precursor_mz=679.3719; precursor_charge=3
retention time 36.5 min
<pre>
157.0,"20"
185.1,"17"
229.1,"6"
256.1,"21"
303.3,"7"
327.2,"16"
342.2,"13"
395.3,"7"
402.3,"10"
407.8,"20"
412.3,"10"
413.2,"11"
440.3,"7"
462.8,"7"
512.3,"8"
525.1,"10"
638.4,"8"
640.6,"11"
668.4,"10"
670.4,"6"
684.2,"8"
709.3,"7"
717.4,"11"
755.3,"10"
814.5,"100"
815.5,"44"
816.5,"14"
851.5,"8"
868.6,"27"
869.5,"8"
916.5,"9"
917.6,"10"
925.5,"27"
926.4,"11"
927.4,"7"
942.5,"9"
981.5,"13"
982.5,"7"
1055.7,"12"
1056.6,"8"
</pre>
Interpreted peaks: 157.0 a2, 185.1 b2, 229.1 y2-17, 256.1 b3, 303.3 y3, 327.2 b4, 402.3 y4, 407.8 y8(2+), 412.3 a5, 440.3 b5, 640.6 b7, 717.4 y7, 814.5 y8, 815.5 y8+i, 851.5 b9-17, 868.6 b9, 869.5 b9+i, 917.6 y18-18(2+), 925.5 y9-17, 926.4 y9-17+i, 942.5 y9, 981.5 b10, 982.5 b10+i, 1055.7 y10, 1056.6 y10+i
Shortlist:
  AIAALAENNLLQPGEEVGVK: 99%
Calculated monoisotopic mass: 2035.0950 Da; Precursor mass error: -0.5 ppm; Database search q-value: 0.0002

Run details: Recorded for this sample: organism: enrichment culture (Acetobacterium wieringae and Comamonas sp.); material: cells; medium: H2/bicarbonate minimal medium; treatment: no isoprene; time: 10 days. Proteins were cut into peptides with trypsin. Spectra were acquired by HCD fragmentation; the instrument was Orbitrap Fusion Lumos. Fragment masses are of low resolution, good to about 0.5 m/z.